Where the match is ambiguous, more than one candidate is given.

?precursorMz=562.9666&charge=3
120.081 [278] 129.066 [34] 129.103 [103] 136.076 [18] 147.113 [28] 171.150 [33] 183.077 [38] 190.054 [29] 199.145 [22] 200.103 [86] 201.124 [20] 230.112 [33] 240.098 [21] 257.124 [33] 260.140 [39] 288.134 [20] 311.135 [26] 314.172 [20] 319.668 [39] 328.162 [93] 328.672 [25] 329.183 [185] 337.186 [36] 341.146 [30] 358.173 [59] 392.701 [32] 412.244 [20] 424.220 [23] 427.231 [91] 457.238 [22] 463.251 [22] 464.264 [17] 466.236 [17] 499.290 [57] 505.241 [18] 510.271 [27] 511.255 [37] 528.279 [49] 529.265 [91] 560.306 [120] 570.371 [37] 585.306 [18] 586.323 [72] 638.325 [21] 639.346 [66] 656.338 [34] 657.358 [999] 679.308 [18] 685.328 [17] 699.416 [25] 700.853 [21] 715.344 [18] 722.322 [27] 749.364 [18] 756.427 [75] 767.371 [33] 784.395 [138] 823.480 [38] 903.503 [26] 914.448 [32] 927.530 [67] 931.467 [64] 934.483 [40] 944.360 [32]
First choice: AQQVTQQFVPPTQSK
Reliability: near certain, 99%
PTMs: none
Error: +2.5 ppm
From protein: YY1-associated factor 2 (YAF2, Q8IY57)
Residues: 61-75
Measured neutral mass: 1685.878 Da
Order taken from the database: A1-Q2, T12-S14
Explained peaks:
mz,ion
657.36,y6
120.08,Imm-F
329.18,y6++
784.40,b7
560.31,y5
129.10,y1-H2O
328.16,b3
427.23,b4
200.10,b2
756.43,y7
639.35,y6-H2O
931.47,b8
358.17,internal TQQ
528.28,b5
183.08,b2-NH3
511.26,b5-NH3
656.34,b6
767.37,b7-NH3
230.11,internal TQ
257.12,internal QQ
914.45,b8-NH3
147.11,y1
510.27,b5-H2O
311.14,b3-NH3
903.50,y8
424.22,internal PPTQ
463.25,y4
638.33,b6-H2O
201.12,internal VT
505.24,internal TQQF

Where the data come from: Derived from Homo sapiens. The method of fragmentation was HCD.